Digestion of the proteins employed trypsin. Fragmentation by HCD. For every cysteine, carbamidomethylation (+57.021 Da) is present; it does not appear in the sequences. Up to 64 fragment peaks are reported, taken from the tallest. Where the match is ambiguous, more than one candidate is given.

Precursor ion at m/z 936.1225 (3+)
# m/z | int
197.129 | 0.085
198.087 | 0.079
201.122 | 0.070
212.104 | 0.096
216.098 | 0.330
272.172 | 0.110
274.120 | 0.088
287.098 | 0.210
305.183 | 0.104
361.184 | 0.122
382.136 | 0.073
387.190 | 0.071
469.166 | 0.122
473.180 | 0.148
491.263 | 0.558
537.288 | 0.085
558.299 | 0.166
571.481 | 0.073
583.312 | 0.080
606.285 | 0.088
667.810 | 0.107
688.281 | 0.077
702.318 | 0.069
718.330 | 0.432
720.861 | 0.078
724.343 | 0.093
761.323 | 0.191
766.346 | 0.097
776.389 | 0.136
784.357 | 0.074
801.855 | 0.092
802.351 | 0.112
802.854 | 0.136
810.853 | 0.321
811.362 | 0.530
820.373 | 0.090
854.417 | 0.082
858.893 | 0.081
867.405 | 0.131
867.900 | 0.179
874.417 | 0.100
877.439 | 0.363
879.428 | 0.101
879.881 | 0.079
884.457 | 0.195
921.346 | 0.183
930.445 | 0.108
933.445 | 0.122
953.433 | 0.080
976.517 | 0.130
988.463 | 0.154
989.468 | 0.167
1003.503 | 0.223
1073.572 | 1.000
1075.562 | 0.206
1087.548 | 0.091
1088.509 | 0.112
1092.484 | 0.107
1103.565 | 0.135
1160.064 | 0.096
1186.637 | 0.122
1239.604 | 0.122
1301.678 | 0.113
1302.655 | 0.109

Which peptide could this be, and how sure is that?
NGDWQSIHTLSEHDLPVTGLDWGTK (99%)

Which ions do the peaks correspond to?
197.129 is internal PV, 198.087 is internal QS-H2O, 201.122 is internal SI, 216.098 is internal QS, 287.098 is b3, 305.183 is y3, 382.136 is internal EHD, 387.190 is internal TGLD, 469.166 is internal SEHD, 473.180 is b4, 491.263 is y4, 537.288 is y10^2+, 583.312 is internal PVTGLD, 606.285 is y5, 688.281 is b6, 776.389 is y7, 801.855 is b14-H2O^2+, 802.351 is b14-NH3^2+, 802.854 is b14-NH3^2+ isotope, 810.853 is b14^2+, 858.893 is b15-NH3^2+, 867.405 is b15^2+, 867.900 is b15^2+ isotope, 877.439 is y8, 884.457 is y16^2+, 930.445 is precursor-NH3^3+, 976.517 is y9, 1003.503 is y18^2+, 1073.572 is y10, 1103.565 is y20^2+, 1186.637 is y11, 1301.678 is y12

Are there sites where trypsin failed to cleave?
Zero missed sites.

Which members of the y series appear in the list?
y3, y4, y5, y7, y8, y9, y10, y11, y12, y16, y18 and y20.

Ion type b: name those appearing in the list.
b3, b4, b6, b14 and b15.